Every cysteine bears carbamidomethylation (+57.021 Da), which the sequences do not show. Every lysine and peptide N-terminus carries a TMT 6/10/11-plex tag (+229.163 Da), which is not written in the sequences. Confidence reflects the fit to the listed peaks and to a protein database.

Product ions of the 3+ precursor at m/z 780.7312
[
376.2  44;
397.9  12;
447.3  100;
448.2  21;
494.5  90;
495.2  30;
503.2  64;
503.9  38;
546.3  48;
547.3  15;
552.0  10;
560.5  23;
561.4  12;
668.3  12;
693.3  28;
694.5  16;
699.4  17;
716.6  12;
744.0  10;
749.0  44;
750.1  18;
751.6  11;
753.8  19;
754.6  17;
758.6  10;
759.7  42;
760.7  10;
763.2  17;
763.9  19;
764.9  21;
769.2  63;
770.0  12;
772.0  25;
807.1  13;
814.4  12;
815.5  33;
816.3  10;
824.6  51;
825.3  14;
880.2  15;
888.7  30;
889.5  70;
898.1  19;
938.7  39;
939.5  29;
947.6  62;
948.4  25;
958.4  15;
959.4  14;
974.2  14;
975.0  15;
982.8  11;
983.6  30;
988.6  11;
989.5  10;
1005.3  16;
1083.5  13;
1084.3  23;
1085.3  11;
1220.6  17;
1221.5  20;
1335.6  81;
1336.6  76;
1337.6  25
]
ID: LDQLDGSFDDPNTM[+15.9949]VAK
Posterior probability: 0.99
Competing matches: -
Modifications: oxidation on M14 | Chemical formula: C95[13C]8H164N22[15N]2O35S | Calculated monoisotopic mass: 2339.1721 Da | Share of listed intensity explained: 48% | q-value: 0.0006 | Protein match: Protein Hook homolog 1 (Hook1, Q8BIL5) | Protein positions: 229-245 | Organism: Mus musculus | Observed mass: 2339.172 Da
Fragment matches: y1 (376.2); y5²⁺ (397.9); y2 (447.3); y2 isotope (448.2); y7²⁺ (503.2); y3 (546.3); y3 isotope (547.3); b10²⁺ (668.3); y4 (693.3); y4 isotope (694.5); b4 (699.4); y12²⁺ (763.9); b12-H2O²⁺ (764.9); b5 (814.4); b13-H2O²⁺ (815.5); b13²⁺ (824.6); b14²⁺ (898.1); b15-H2O²⁺ (938.7); b15²⁺ (947.6); b7 (958.4); b16-H2O²⁺ (974.2); b9 (1220.6); b10 (1335.6); b10 isotope (1336.6)

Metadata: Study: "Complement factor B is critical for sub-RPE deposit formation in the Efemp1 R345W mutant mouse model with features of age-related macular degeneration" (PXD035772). The analysed material came from Mus musculus. Digested with trypsin. Precursors were fragmented using CID; instrument: Orbitrap Fusion Lumos. Fragment masses are of low resolution, good to about 0.5 m/z.